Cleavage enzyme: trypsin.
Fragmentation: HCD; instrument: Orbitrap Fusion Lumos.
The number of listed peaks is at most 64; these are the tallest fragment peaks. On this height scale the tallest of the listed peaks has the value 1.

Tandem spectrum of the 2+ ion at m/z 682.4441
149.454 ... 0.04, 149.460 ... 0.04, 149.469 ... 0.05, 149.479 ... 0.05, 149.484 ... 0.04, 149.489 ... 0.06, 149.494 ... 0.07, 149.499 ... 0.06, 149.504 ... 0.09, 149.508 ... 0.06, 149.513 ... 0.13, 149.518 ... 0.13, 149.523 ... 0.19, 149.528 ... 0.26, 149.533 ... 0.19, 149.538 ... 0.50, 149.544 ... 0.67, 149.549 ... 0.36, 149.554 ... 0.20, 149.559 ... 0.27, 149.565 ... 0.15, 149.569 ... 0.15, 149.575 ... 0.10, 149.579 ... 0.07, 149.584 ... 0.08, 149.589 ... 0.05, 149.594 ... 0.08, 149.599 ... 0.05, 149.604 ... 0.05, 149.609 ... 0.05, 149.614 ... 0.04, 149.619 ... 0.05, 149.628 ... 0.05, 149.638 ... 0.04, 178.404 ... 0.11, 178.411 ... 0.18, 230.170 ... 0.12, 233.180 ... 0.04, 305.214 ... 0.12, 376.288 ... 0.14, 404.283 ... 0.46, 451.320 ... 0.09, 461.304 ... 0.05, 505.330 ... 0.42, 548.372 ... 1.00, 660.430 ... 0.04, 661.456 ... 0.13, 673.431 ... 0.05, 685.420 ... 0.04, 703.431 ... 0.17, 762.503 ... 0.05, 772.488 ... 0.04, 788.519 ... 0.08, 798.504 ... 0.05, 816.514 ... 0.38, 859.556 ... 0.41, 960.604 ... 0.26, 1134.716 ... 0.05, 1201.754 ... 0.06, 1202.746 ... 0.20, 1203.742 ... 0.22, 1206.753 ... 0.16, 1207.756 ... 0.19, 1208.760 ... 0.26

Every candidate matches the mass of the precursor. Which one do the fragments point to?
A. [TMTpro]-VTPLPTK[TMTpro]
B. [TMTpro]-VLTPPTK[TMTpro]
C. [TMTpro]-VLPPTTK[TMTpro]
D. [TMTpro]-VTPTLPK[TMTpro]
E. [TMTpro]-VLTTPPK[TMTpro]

Chosen: D ([TMTpro]-VTPTLPK[TMTpro]).

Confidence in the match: confident, 99%
Annotated peaks: {"y2": 548.372, "b1": 404.283, "b2": 505.330, "y5": 859.556, "b5": 816.514, "y6": 960.604, "b4": 703.431, "a1": 376.288, "y3": 661.456, "whole tag": 305.214, "y1": 451.320, "a5": 788.519, "prec-H2O++": 673.431, "b5-H2O": 798.504, "y4": 762.503, "b4-H2O": 685.420}